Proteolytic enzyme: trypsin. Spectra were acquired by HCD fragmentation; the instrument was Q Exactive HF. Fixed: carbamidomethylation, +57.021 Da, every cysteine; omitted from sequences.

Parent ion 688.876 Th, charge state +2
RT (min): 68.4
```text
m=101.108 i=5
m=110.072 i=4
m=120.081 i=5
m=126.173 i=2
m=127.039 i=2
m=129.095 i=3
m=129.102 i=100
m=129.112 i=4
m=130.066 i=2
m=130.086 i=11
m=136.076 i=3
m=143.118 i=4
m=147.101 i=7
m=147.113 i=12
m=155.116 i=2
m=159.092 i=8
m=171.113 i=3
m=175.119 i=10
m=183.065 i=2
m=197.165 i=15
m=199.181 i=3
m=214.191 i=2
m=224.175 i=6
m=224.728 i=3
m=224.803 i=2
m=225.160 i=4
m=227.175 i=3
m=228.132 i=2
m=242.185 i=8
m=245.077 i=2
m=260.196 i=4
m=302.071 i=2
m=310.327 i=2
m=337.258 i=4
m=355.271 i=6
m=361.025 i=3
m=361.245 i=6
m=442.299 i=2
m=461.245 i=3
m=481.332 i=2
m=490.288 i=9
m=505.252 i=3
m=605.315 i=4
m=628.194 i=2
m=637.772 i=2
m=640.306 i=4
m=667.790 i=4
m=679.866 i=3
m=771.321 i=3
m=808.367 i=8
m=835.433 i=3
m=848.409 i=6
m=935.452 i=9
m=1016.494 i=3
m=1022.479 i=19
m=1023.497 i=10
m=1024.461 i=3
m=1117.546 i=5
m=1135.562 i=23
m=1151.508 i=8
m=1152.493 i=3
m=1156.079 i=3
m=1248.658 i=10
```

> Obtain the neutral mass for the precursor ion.
Evaluating 2 × (m/z − 1.00728) gives 1375.737 Da.

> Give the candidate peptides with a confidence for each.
{"KLLSSGWDETIK": 0.99}

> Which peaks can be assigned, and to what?
147.11 y1, 260.20 y2, 361.25 y3, 490.29 y4, 605.32 y5, 848.41 y7, 935.45 y8, 1022.48 y9, 1135.56 y10, 1248.66 y11, 242.19 b2, 355.27 b3, 442.30 b4, 1016.49 b9, 1117.55 b10, 129.10 y1-18, 130.09 y1-17, 224.18 b2-18, 225.16 b2-17, 337.26 b3-18, 101.11 a1, 214.19 a2, 679.87 prec-18^2+, 199.18 internal LL-28, 227.18 internal LL, 245.08 internal DE, 159.09 imm(W)

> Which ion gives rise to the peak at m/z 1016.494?
The annotation at m/z 1016.494 is b9, which stands for the first 9 residues (KLLSSGWDE), charge 1+.